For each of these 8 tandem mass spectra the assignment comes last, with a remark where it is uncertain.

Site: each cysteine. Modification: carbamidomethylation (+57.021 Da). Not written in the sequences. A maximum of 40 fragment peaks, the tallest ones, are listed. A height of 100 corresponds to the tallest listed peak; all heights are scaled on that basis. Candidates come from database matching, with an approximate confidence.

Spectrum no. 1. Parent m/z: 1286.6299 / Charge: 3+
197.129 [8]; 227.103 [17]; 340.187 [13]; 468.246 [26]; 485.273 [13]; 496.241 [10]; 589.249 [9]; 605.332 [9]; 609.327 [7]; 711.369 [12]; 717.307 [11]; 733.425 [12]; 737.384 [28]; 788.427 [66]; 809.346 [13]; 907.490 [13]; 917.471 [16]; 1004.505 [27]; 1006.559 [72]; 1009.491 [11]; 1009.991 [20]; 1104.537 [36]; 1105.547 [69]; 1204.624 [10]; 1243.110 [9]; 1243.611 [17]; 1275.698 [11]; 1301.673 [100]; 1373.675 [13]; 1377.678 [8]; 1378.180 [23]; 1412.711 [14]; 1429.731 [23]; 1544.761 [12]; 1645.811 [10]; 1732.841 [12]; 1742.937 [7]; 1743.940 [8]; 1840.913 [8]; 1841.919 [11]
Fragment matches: none
Likeliest peptide: no reliable match

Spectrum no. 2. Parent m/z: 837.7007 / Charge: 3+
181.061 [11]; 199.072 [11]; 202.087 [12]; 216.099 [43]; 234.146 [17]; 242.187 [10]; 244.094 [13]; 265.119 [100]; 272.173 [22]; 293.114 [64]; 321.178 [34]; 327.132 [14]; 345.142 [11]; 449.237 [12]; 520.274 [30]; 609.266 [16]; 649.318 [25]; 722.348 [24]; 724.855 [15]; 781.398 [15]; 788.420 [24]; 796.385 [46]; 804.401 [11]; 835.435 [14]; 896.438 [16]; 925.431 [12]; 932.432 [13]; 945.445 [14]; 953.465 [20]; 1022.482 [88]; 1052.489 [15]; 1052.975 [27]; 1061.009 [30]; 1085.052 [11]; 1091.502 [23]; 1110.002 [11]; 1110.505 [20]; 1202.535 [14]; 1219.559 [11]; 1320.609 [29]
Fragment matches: 234.15 y2 +SK | 321.18 y3 +S | 449.24 y4 +Q | 520.27 y5 +A | 649.32 y6 +E | 796.39 y7 +F | 925.43 y8 +E | 1022.48 y9 +P | 1110.00 y19++ | 293.11 b2 +YE | 1091.50 y10-H3PO4 | 1219.56 y11-H3PO4 | 1320.61 y12-H3PO4 | 724.86 y13-H3PO4++ | 781.40 y14-H3PO4++ | 896.44 y16-H3PO4++ | 953.47 y17-H3PO4++ | 1061.01 y19-H3PO4++ | 265.12 a2 | 216.10 int(SQ) | 242.19 int(LK) | 327.13 int(ESQ-H2O) | 345.14 int(ESQ) | 1110.51 y19++ iso1
Likeliest peptide: YESQNTELKTQS(+79.97)PEFEAQSSK, highly likely
Error: -1.9 ppm | Residues whose order the peaks leave open: Y1-E2, S3-S12, S20-K21

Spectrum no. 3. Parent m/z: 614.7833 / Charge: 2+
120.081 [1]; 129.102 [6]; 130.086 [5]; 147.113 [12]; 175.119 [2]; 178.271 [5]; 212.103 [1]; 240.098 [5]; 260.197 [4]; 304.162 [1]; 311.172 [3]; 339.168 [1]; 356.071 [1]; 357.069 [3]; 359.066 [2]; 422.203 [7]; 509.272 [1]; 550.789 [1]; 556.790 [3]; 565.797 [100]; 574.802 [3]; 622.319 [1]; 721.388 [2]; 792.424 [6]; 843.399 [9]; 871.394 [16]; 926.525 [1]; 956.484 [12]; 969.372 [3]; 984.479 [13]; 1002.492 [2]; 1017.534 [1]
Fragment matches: none
Likeliest peptide: none found

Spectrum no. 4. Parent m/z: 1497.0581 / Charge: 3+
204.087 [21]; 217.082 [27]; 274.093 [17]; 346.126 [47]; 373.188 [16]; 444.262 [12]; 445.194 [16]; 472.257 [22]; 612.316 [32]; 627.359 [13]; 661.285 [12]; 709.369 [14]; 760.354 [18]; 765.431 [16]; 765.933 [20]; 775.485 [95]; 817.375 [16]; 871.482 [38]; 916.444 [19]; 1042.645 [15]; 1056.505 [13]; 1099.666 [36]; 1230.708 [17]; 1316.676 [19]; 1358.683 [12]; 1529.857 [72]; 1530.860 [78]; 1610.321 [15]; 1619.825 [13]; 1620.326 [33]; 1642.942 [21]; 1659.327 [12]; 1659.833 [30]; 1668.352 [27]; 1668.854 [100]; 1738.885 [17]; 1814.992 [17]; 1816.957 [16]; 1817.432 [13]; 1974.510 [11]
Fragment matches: none
Likeliest peptide: no peptide assigned

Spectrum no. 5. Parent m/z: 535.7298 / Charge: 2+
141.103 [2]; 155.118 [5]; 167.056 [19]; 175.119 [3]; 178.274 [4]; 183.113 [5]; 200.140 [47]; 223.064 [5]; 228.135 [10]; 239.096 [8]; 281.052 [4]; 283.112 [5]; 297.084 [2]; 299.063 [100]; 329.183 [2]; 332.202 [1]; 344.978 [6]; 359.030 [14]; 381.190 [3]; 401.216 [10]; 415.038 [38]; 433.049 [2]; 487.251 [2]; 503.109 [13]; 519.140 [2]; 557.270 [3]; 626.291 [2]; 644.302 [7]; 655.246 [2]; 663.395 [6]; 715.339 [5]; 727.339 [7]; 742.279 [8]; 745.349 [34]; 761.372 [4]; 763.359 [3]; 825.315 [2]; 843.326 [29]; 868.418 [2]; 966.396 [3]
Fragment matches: 175.12 y1 +R | 401.22 y3 +PE | 655.25 y5 +SS(+79.97) | 742.28 y6 +S | 843.33 y7 +T | 228.14 b2 +NI | 329.18 b3 +T | 557.27 y5-H3PO4 | 644.30 y6-H3PO4 | 745.35 y7-H3PO4 | 825.32 y7-H2O | 200.14 a2
Likeliest peptide: NITSSS(+79.97)PER, about even; else NITSS(+79.97)SPER, less likely
Too few site-determining ions to place the modification firmly.

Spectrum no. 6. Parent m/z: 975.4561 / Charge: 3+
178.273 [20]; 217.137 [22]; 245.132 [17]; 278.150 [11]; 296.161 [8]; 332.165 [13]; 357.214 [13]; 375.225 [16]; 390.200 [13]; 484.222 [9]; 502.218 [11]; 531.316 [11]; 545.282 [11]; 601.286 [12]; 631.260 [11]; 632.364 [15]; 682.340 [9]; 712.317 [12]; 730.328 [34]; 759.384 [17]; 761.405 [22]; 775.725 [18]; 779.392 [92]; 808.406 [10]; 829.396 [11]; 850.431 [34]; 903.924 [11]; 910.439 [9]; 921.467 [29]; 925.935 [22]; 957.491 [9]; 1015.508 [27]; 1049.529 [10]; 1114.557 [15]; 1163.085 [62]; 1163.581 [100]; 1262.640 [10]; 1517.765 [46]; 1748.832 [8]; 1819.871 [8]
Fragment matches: 545.28 y4 | 682.34 y5 +H | 779.39 y6 +P | 390.20 y6++ | 850.43 y7 +A | 921.47 y8 +A | 1049.53 y9 +Q | 1163.58 y10 +N | 1262.64 y11 +V | 1517.77 y14 +PSA | 759.38 y14++ | 1748.83 y16 +CA | 1819.87 y17 +A | 910.44 y17++ | 1015.51 y19++ +PI | 1114.56 y21++ +PT | 1163.09 y22++ +P | 245.13 b2 +ML | 332.17 b3 +S | 217.14 a2 | 278.15 int(PPT-H2O) | 296.16 int(PPT)
Likeliest peptide: MLSST(+79.97)PPTPIACAPSAVNQAAPHQQNR, about even; else MLSS(+79.97)TPPTPIACAPSAVNQAAPHQQNR, less likely; else MLS(+79.97)STPPTPIACAPSAVNQAAPHQQNR, less likely
Too few site-determining ions to place the modification firmly.

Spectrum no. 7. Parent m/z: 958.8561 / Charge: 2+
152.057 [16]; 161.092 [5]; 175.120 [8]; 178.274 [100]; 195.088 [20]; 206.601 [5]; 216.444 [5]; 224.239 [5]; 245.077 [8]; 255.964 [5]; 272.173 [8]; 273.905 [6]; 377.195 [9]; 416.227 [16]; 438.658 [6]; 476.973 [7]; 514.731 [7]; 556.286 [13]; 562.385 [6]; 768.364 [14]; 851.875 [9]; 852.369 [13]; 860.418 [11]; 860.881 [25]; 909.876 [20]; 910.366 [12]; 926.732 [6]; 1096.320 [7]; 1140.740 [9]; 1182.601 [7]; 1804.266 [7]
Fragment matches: none
Likeliest peptide: unassigned

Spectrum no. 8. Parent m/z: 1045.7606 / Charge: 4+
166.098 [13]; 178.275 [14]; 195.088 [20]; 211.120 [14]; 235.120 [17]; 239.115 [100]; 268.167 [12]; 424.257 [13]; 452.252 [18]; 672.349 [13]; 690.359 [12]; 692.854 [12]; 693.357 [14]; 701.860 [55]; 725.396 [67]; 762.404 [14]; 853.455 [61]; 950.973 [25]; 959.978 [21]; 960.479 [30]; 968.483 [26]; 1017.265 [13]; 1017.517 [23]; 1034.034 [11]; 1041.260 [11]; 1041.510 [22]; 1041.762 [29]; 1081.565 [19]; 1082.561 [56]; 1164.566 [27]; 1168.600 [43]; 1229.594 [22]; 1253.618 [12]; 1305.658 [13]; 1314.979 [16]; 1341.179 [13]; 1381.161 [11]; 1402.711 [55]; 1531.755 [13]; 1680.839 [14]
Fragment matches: none
Likeliest peptide: unidentified

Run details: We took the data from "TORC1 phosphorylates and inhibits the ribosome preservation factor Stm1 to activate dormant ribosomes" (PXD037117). Species in the dataset: Saccharomyces cerevisiae and Homo sapiens. Mass spectrometer: Orbitrap Fusion Lumos.